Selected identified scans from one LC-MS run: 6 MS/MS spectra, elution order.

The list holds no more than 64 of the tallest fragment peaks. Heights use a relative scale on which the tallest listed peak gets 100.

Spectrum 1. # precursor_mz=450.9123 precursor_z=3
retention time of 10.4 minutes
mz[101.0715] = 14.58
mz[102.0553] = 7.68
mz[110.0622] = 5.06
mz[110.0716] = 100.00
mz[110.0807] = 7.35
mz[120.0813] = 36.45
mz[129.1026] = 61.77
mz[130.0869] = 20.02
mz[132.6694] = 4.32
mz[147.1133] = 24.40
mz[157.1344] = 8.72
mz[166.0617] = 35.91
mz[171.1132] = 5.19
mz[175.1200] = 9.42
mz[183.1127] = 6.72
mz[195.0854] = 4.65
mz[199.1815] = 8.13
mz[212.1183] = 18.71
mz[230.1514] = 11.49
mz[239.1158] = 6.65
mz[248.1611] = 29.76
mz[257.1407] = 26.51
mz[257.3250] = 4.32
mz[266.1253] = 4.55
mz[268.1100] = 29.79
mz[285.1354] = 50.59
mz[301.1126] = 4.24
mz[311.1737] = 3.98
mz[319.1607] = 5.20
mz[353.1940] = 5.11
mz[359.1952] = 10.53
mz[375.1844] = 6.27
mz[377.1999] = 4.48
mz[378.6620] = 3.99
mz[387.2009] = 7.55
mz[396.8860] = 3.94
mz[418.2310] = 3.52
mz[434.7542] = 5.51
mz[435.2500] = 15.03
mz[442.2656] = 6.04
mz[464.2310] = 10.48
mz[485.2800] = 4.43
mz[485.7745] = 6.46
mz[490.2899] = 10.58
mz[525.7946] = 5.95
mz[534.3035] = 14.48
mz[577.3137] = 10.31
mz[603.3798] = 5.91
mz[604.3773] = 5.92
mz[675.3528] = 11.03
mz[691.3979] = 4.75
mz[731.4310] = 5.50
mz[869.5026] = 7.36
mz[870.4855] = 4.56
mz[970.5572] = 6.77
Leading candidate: FHPTHQIIETK
Conf.: 99%
Other possibilities: nothing close
Source protein: Small ribosomal subunit protein bS1m (MRP51, Q02950)
Residues: 29-39
Fragment ions:
mz[101.0715] = 14.58 <Imm-Q>
mz[102.0553] = 7.68 <Imm-E>
mz[110.0622] = 5.06 <?>
mz[110.0716] = 100.00 <Imm-H>
mz[110.0807] = 7.35 <?>
mz[120.0813] = 36.45 <Imm-F>
mz[129.1026] = 61.77 <y1-H2O>
mz[130.0869] = 20.02 <y1-NH3>
mz[132.6694] = 4.32 <?>
mz[147.1133] = 24.40 <y1>
mz[157.1344] = 8.72 <?>
mz[166.0617] = 35.91 <?>
mz[171.1132] = 5.19 <?>
mz[175.1200] = 9.42 <?>
mz[183.1127] = 6.72 <?>
mz[195.0854] = 4.65 <?>
mz[199.1815] = 8.13 <?>
mz[212.1183] = 18.71 <?>
mz[230.1514] = 11.49 <y2-H2O>
mz[239.1158] = 6.65 <TH internal>
mz[248.1611] = 29.76 <y2>
mz[257.1407] = 26.51 <a2>
mz[257.3250] = 4.32 <?>
mz[266.1253] = 4.55 <HQ internal>
mz[268.1100] = 29.79 <?>
mz[285.1354] = 50.59 <b2>
mz[301.1126] = 4.24 <?>
mz[311.1737] = 3.98 <?>
mz[319.1607] = 5.20 <?>
mz[353.1940] = 5.11 <?>
mz[359.1952] = 10.53 <y3-H2O>
mz[375.1844] = 6.27 <?>
mz[377.1999] = 4.48 <y3>
mz[378.6620] = 3.99 <?>
mz[387.2009] = 7.55 <?>
mz[396.8860] = 3.94 <?>
mz[418.2310] = 3.52 <?>
mz[434.7542] = 5.51 <y7 2+>
mz[435.2500] = 15.03 <?>
mz[442.2656] = 6.04 <?>
mz[464.2310] = 10.48 <?>
mz[485.2800] = 4.43 <y8 2+>
mz[485.7745] = 6.46 <?>
mz[490.2899] = 10.58 <y4>
mz[525.7946] = 5.95 <?>
mz[534.3035] = 14.48 <?>
mz[577.3137] = 10.31 <PTHQI internal>
mz[603.3798] = 5.91 <y5>
mz[604.3773] = 5.92 <?>
mz[675.3528] = 11.03 <?>
mz[691.3979] = 4.75 <?>
mz[731.4310] = 5.50 <y6>
mz[869.5026] = 7.36 <?>
mz[870.4855] = 4.56 <?>
mz[970.5572] = 6.77 <?>

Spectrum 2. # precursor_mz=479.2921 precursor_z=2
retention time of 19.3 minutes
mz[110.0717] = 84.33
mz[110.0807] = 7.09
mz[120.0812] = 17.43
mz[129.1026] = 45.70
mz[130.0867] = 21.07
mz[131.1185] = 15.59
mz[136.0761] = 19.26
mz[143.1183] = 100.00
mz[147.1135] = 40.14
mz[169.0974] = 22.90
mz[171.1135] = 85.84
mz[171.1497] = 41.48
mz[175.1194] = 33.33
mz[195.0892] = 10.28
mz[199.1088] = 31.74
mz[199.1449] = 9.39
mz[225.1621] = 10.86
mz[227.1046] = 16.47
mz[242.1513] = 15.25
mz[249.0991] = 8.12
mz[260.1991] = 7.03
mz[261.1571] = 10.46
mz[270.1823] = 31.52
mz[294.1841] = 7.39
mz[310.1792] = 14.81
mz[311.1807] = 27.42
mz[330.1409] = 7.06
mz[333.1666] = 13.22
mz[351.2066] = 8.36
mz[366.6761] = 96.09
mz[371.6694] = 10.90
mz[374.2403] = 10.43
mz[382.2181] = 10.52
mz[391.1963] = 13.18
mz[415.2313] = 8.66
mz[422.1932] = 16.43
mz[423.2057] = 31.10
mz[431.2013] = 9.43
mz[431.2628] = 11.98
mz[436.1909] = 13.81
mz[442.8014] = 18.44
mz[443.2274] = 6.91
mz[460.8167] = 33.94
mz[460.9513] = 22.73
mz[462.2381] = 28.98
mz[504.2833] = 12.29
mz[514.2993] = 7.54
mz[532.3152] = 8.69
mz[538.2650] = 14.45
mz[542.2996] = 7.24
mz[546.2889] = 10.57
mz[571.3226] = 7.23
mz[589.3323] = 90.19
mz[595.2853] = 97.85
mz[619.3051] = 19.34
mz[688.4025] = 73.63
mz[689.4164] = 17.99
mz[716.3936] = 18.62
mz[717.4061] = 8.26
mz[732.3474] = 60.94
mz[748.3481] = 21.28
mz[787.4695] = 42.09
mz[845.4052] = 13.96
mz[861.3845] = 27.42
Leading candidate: AVVVGTGNIK
Conf.: 99%
Other possibilities: nothing close
Source protein: Cytochrome b-c1 complex subunit 1, mitochondrial (COR1, P07256)
Residues: 206-215
Fragment ions:
mz[110.0717] = 84.33 <?>
mz[110.0807] = 7.09 <?>
mz[120.0812] = 17.43 <?>
mz[129.1026] = 45.70 <y1-H2O>
mz[130.0867] = 21.07 <y1-NH3>
mz[131.1185] = 15.59 <?>
mz[136.0761] = 19.26 <?>
mz[143.1183] = 100.00 <a2>
mz[147.1135] = 40.14 <y1>
mz[169.0974] = 22.90 <?>
mz[171.1135] = 85.84 <b2>
mz[171.1497] = 41.48 <?>
mz[175.1194] = 33.33 <?>
mz[195.0892] = 10.28 <?>
mz[199.1088] = 31.74 <?>
mz[199.1449] = 9.39 <?>
mz[225.1621] = 10.86 <?>
mz[227.1046] = 16.47 <?>
mz[242.1513] = 15.25 <?>
mz[249.0991] = 8.12 <?>
mz[260.1991] = 7.03 <y2>
mz[261.1571] = 10.46 <?>
mz[270.1823] = 31.52 <b3>
mz[294.1841] = 7.39 <?>
mz[310.1792] = 14.81 <?>
mz[311.1807] = 27.42 <?>
mz[330.1409] = 7.06 <GTGN internal>
mz[333.1666] = 13.22 <?>
mz[351.2066] = 8.36 <?>
mz[366.6761] = 96.09 <?>
mz[371.6694] = 10.90 <?>
mz[374.2403] = 10.43 <y3>
mz[382.2181] = 10.52 <?>
mz[391.1963] = 13.18 <?>
mz[415.2313] = 8.66 <?>
mz[422.1932] = 16.43 <?>
mz[423.2057] = 31.10 <?>
mz[431.2013] = 9.43 <?>
mz[431.2628] = 11.98 <y4>
mz[436.1909] = 13.81 <?>
mz[442.8014] = 18.44 <?>
mz[443.2274] = 6.91 <?>
mz[460.8167] = 33.94 <?>
mz[460.9513] = 22.73 <?>
mz[462.2381] = 28.98 <?>
mz[504.2833] = 12.29 <?>
mz[514.2993] = 7.54 <y5-H2O>
mz[532.3152] = 8.69 <y5>
mz[538.2650] = 14.45 <?>
mz[542.2996] = 7.24 <?>
mz[546.2889] = 10.57 <?>
mz[571.3226] = 7.23 <y6-H2O>
mz[589.3323] = 90.19 <y6>
mz[595.2853] = 97.85 <?>
mz[619.3051] = 19.34 <?>
mz[688.4025] = 73.63 <y7>
mz[689.4164] = 17.99 <?>
mz[716.3936] = 18.62 <?>
mz[717.4061] = 8.26 <?>
mz[732.3474] = 60.94 <?>
mz[748.3481] = 21.28 <?>
mz[787.4695] = 42.09 <y8>
mz[845.4052] = 13.96 <?>
mz[861.3845] = 27.42 <?>

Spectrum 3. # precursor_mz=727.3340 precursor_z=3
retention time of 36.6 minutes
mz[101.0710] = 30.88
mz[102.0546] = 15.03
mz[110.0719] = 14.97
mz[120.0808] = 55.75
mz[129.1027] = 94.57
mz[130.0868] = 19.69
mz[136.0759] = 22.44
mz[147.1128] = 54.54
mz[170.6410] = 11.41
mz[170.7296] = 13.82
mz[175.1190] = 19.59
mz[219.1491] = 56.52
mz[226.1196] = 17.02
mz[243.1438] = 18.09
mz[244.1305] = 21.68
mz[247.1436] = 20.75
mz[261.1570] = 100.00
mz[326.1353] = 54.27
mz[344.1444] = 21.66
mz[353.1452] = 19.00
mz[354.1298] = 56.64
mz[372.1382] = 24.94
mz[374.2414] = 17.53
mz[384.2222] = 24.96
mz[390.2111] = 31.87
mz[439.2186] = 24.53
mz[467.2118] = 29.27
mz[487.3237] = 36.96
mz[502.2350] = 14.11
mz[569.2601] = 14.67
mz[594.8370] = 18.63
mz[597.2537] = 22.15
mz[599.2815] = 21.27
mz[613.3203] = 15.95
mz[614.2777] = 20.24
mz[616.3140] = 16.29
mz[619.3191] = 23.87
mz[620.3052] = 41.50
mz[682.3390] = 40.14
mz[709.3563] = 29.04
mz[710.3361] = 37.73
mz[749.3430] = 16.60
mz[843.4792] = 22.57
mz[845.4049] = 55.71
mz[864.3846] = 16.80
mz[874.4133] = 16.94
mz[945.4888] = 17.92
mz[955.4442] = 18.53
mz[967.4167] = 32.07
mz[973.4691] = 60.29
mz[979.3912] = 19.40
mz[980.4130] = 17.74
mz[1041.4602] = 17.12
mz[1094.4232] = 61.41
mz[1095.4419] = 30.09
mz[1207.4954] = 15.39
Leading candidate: VFTRDPEQIDDDETEGWK
Conf.: 99%
Other possibilities: nothing close
Source protein: Mitochondrial import inner membrane translocase subunit TIM44 (TIM44, Q01852)
Residues: 401-418
Fragment ions:
mz[101.0710] = 30.88 <Imm-Q>
mz[102.0546] = 15.03 <Imm-E>
mz[110.0719] = 14.97 <?>
mz[120.0808] = 55.75 <Imm-F>
mz[129.1027] = 94.57 <y1-H2O>
mz[130.0868] = 19.69 <y1-NH3>
mz[136.0759] = 22.44 <?>
mz[147.1128] = 54.54 <y1>
mz[170.6410] = 11.41 <?>
mz[170.7296] = 13.82 <?>
mz[175.1190] = 19.59 <?>
mz[219.1491] = 56.52 <a2>
mz[226.1196] = 17.02 <?>
mz[243.1438] = 18.09 <?>
mz[244.1305] = 21.68 <?>
mz[247.1436] = 20.75 <b2>
mz[261.1570] = 100.00 <?>
mz[326.1353] = 54.27 <?>
mz[344.1444] = 21.66 <IDD internal>
mz[353.1452] = 19.00 <?>
mz[354.1298] = 56.64 <?>
mz[372.1382] = 24.94 <?>
mz[374.2414] = 17.53 <?>
mz[384.2222] = 24.96 <?>
mz[390.2111] = 31.87 <y3>
mz[439.2186] = 24.53 <?>
mz[467.2118] = 29.27 <?>
mz[487.3237] = 36.96 <?>
mz[502.2350] = 14.11 <y4-NH3>
mz[569.2601] = 14.67 <?>
mz[594.8370] = 18.63 <?>
mz[597.2537] = 22.15 <?>
mz[599.2815] = 21.27 <?>
mz[613.3203] = 15.95 <?>
mz[614.2777] = 20.24 <?>
mz[616.3140] = 16.29 <?>
mz[619.3191] = 23.87 <b5>
mz[620.3052] = 41.50 <y5>
mz[682.3390] = 40.14 <?>
mz[709.3563] = 29.04 <?>
mz[710.3361] = 37.73 <?>
mz[749.3430] = 16.60 <y6>
mz[843.4792] = 22.57 <?>
mz[845.4049] = 55.71 <b7>
mz[864.3846] = 16.80 <y7>
mz[874.4133] = 16.94 <?>
mz[945.4888] = 17.92 <?>
mz[955.4442] = 18.53 <b8-H2O>
mz[967.4167] = 32.07 <y16 2+>
mz[973.4691] = 60.29 <b8>
mz[979.3912] = 19.40 <y8>
mz[980.4130] = 17.74 <?>
mz[1041.4602] = 17.12 <?>
mz[1094.4232] = 61.41 <y9>
mz[1095.4419] = 30.09 <?>
mz[1207.4954] = 15.39 <y10>

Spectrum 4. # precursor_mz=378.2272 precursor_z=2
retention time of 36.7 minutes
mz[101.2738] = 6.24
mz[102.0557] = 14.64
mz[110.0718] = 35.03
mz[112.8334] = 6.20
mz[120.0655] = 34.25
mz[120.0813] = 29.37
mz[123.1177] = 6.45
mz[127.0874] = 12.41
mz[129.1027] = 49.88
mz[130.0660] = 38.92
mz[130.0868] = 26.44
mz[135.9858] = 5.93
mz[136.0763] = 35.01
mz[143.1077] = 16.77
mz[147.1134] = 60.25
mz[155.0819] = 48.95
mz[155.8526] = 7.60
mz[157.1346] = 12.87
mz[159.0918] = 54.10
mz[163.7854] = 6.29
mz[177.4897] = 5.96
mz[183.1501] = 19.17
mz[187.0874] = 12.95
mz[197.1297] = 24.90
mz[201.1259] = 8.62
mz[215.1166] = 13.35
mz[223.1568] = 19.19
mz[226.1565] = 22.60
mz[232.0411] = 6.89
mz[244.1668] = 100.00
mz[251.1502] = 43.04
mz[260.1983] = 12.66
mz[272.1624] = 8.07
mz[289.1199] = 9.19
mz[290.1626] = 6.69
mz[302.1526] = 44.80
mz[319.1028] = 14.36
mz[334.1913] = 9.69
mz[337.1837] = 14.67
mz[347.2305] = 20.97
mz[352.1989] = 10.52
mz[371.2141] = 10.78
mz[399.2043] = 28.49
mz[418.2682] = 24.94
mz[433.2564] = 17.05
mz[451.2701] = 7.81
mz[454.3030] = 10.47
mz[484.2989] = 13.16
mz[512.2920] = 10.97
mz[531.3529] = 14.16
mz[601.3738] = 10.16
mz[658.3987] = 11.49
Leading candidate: PGFPIPK
Conf.: 99%
Other possibilities: nothing close
Source protein: Uncharacterized mitochondrial outer membrane protein YDR381C-A (YDR381C-A, Q3E6R5)
Residues: 63-69
Fragment ions:
mz[101.2738] = 6.24 <?>
mz[102.0557] = 14.64 <?>
mz[110.0718] = 35.03 <?>
mz[112.8334] = 6.20 <?>
mz[120.0655] = 34.25 <?>
mz[120.0813] = 29.37 <Imm-F>
mz[123.1177] = 6.45 <?>
mz[127.0874] = 12.41 <a2>
mz[129.1027] = 49.88 <y1-H2O>
mz[130.0660] = 38.92 <?>
mz[130.0868] = 26.44 <y1-NH3>
mz[135.9858] = 5.93 <?>
mz[136.0763] = 35.01 <?>
mz[143.1077] = 16.77 <?>
mz[147.1134] = 60.25 <y1>
mz[155.0819] = 48.95 <b2>
mz[155.8526] = 7.60 <?>
mz[157.1346] = 12.87 <?>
mz[159.0918] = 54.10 <?>
mz[163.7854] = 6.29 <?>
mz[177.4897] = 5.96 <?>
mz[183.1501] = 19.17 <?>
mz[187.0874] = 12.95 <?>
mz[197.1297] = 24.90 <?>
mz[201.1259] = 8.62 <?>
mz[215.1166] = 13.35 <?>
mz[223.1568] = 19.19 <?>
mz[226.1565] = 22.60 <y2-H2O>
mz[232.0411] = 6.89 <?>
mz[244.1668] = 100.00 <y2>
mz[251.1502] = 43.04 <?>
mz[260.1983] = 12.66 <?>
mz[272.1624] = 8.07 <?>
mz[289.1199] = 9.19 <?>
mz[290.1626] = 6.69 <?>
mz[302.1526] = 44.80 <b3>
mz[319.1028] = 14.36 <?>
mz[334.1913] = 9.69 <?>
mz[337.1837] = 14.67 <?>
mz[347.2305] = 20.97 <?>
mz[352.1989] = 10.52 <?>
mz[371.2141] = 10.78 <?>
mz[399.2043] = 28.49 <b4>
mz[418.2682] = 24.94 <?>
mz[433.2564] = 17.05 <?>
mz[451.2701] = 7.81 <?>
mz[454.3030] = 10.47 <y4>
mz[484.2989] = 13.16 <?>
mz[512.2920] = 10.97 <b5>
mz[531.3529] = 14.16 <?>
mz[601.3738] = 10.16 <y5>
mz[658.3987] = 11.49 <y6>

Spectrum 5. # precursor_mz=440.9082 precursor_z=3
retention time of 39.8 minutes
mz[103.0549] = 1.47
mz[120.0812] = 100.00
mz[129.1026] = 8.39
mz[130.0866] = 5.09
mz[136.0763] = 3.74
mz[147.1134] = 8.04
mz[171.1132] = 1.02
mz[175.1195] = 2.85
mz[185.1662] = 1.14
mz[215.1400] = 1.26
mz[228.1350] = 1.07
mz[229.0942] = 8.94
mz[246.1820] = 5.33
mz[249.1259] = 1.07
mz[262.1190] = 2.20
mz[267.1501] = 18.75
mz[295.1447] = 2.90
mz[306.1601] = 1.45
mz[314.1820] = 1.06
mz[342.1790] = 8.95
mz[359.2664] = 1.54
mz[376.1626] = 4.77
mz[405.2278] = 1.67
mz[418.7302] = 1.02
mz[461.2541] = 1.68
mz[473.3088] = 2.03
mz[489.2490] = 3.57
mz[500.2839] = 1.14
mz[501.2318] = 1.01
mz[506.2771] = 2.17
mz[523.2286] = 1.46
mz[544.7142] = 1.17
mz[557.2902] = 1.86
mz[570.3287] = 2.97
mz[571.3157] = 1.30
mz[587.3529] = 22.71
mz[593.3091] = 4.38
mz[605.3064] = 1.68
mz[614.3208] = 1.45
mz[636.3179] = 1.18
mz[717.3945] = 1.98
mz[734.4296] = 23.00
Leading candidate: NEKELLSTVMR at M+1
Conf.: 90%
Other possibilities: nothing close
Source protein: Mitochondrial outer membrane protein OM45 (OM45, P16547)
Residues: 150-160
Fragment ions:
mz[103.0549] = 1.47 <?>
mz[120.0812] = 100.00 <?>
mz[129.1026] = 8.39 <?>
mz[130.0866] = 5.09 <?>
mz[136.0763] = 3.74 <?>
mz[147.1134] = 8.04 <?>
mz[171.1132] = 1.02 <?>
mz[175.1195] = 2.85 <y1>
mz[185.1662] = 1.14 <?>
mz[215.1400] = 1.26 <?>
mz[228.1350] = 1.07 <?>
mz[229.0942] = 8.94 <?>
mz[246.1820] = 5.33 <?>
mz[249.1259] = 1.07 <?>
mz[262.1190] = 2.20 <?>
mz[267.1501] = 18.75 <?>
mz[295.1447] = 2.90 <?>
mz[306.1601] = 1.45 <y2>
mz[314.1820] = 1.06 <?>
mz[342.1790] = 8.95 <?>
mz[359.2664] = 1.54 <?>
mz[376.1626] = 4.77 <?>
mz[405.2278] = 1.67 <y3>
mz[418.7302] = 1.02 <?>
mz[461.2541] = 1.68 <?>
mz[473.3088] = 2.03 <?>
mz[489.2490] = 3.57 <y4-NH3>
mz[500.2839] = 1.14 <?>
mz[501.2318] = 1.01 <b4>
mz[506.2771] = 2.17 <y4>
mz[523.2286] = 1.46 <?>
mz[544.7142] = 1.17 <?>
mz[557.2902] = 1.86 <?>
mz[570.3287] = 2.97 <?>
mz[571.3157] = 1.30 <?>
mz[587.3529] = 22.71 <?>
mz[593.3091] = 4.38 <y5>
mz[605.3064] = 1.68 <?>
mz[614.3208] = 1.45 <b5>
mz[636.3179] = 1.18 <?>
mz[717.3945] = 1.98 <?>
mz[734.4296] = 23.00 <?>

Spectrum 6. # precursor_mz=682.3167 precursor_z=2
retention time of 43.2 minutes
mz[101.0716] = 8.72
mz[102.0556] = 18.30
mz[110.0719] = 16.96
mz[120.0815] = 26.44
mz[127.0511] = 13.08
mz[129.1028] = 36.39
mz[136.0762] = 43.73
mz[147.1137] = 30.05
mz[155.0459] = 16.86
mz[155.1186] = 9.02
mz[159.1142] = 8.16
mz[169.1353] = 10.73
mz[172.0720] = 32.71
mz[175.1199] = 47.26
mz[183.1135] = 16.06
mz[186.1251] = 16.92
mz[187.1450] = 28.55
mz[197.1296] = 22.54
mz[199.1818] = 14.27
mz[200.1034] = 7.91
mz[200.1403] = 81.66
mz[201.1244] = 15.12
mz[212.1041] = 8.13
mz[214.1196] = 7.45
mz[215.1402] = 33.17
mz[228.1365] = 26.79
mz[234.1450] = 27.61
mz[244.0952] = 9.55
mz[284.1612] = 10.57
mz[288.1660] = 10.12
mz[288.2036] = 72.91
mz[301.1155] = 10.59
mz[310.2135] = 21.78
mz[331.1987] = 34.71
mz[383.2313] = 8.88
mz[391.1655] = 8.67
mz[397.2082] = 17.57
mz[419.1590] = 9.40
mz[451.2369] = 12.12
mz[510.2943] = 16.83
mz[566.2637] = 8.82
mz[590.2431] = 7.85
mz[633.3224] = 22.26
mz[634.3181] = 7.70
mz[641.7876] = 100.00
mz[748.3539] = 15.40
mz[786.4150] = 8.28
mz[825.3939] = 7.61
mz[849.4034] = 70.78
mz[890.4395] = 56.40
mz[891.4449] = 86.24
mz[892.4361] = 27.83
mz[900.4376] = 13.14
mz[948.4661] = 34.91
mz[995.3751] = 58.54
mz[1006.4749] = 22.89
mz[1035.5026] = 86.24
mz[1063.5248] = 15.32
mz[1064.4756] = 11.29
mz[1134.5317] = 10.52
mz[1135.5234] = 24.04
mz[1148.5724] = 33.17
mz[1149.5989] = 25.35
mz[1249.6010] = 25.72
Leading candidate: GNEYNEFLYSK
Conf.: 95%
Other possibilities: nothing close
Source protein: Cytochrome b-c1 complex subunit 8, mitochondrial (QCR8, P08525)
Residues: 73-83
Fragment ions:
mz[101.0716] = 8.72 <?>
mz[102.0556] = 18.30 <Imm-E>
mz[110.0719] = 16.96 <?>
mz[120.0815] = 26.44 <Imm-F>
mz[127.0511] = 13.08 <?>
mz[129.1028] = 36.39 <y1-H2O>
mz[136.0762] = 43.73 <Imm-Y>
mz[147.1137] = 30.05 <y1>
mz[155.0459] = 16.86 <b2-NH3>
mz[155.1186] = 9.02 <?>
mz[159.1142] = 8.16 <?>
mz[169.1353] = 10.73 <?>
mz[172.0720] = 32.71 <b2>
mz[175.1199] = 47.26 <?>
mz[183.1135] = 16.06 <?>
mz[186.1251] = 16.92 <?>
mz[187.1450] = 28.55 <?>
mz[197.1296] = 22.54 <?>
mz[199.1818] = 14.27 <?>
mz[200.1034] = 7.91 <?>
mz[200.1403] = 81.66 <?>
mz[201.1244] = 15.12 <?>
mz[212.1041] = 8.13 <?>
mz[214.1196] = 7.45 <?>
mz[215.1402] = 33.17 <?>
mz[228.1365] = 26.79 <?>
mz[234.1450] = 27.61 <y2>
mz[244.0952] = 9.55 <?>
mz[284.1612] = 10.57 <?>
mz[288.1660] = 10.12 <?>
mz[288.2036] = 72.91 <?>
mz[301.1155] = 10.59 <b3>
mz[310.2135] = 21.78 <?>
mz[331.1987] = 34.71 <?>
mz[383.2313] = 8.88 <?>
mz[391.1655] = 8.67 <?>
mz[397.2082] = 17.57 <y3>
mz[419.1590] = 9.40 <?>
mz[451.2369] = 12.12 <?>
mz[510.2943] = 16.83 <y4>
mz[566.2637] = 8.82 <?>
mz[590.2431] = 7.85 <?>
mz[633.3224] = 22.26 <?>
mz[634.3181] = 7.70 <?>
mz[641.7876] = 100.00 <?>
mz[748.3539] = 15.40 <?>
mz[786.4150] = 8.28 <y6>
mz[825.3939] = 7.61 <?>
mz[849.4034] = 70.78 <?>
mz[890.4395] = 56.40 <?>
mz[891.4449] = 86.24 <?>
mz[892.4361] = 27.83 <?>
mz[900.4376] = 13.14 <y7>
mz[948.4661] = 34.91 <?>
mz[995.3751] = 58.54 <?>
mz[1006.4749] = 22.89 <?>
mz[1035.5026] = 86.24 <?>
mz[1063.5248] = 15.32 <y8>
mz[1064.4756] = 11.29 <?>
mz[1134.5317] = 10.52 <?>
mz[1135.5234] = 24.04 <?>
mz[1148.5724] = 33.17 <?>
mz[1149.5989] = 25.35 <?>
mz[1249.6010] = 25.72 <?>

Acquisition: Sample from Saccharomyces cerevisiae. Sample details: material: mitochondria; genotype: wild type; method: Orbitrap Exploris 480, DDA positive mode. Proteins were proteolysed with trypsin. How were the ions fragmented? By HCD.